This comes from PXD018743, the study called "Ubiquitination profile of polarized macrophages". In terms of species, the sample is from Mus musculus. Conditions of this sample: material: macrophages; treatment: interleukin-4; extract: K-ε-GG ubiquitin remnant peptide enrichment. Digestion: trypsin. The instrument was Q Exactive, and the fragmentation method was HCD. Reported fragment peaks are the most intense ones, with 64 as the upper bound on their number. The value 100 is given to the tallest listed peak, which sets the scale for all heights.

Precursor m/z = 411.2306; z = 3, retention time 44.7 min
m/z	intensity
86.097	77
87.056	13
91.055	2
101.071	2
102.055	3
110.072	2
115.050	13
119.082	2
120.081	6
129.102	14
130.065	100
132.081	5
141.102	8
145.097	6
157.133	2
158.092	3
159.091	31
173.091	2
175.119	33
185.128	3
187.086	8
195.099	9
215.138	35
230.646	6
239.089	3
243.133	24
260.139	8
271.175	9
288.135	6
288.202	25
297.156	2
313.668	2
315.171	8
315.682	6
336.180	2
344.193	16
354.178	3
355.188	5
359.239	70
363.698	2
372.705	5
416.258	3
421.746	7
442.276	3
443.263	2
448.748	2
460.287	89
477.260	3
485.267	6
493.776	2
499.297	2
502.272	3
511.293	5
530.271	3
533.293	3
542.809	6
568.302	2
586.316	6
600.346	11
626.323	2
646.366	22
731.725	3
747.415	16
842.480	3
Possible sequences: {"LEK[+114.0429]TWTALR": 0.99}
Modifications: a diglycine remnant of ubiquitin on K3
Molecular formula: C55H90N16O16
Calculated monoisotopic mass: 1230.6721 Da
Bond coverage: 7 of 8
From protein: Breast cancer anti-estrogen resistance protein 3 homolog (Bcar3, Q9QZK2)
Ion assignments: 460.287: y(4); 86.097: imm(L/I); 359.239: y(3); 215.138: a(2); 175.119: y(1); 159.091: imm(W); 288.202: y(2); 243.133: b(2); 646.366: y(5); 344.193: int. K[+114.0429]T; 747.415: y(6); 271.175: y(2)-NH3; 315.171: y(5)-NH3(2+); 260.139: int. TW-CO; 586.316: b(4); 145.097: int. TA-CO; 485.267: b(3); 288.135: int. TW; 230.646: y(4)(2+); 102.055: imm(E); 442.276: y(4)-H2O; 185.128: int. AL; 158.092: y(1)-NH3; 530.271: int. K[+114.0429]TW; 173.091: int. TA; 568.302: b(4)-H2O; 443.263: y(4)-NH3; 157.133: int. AL-CO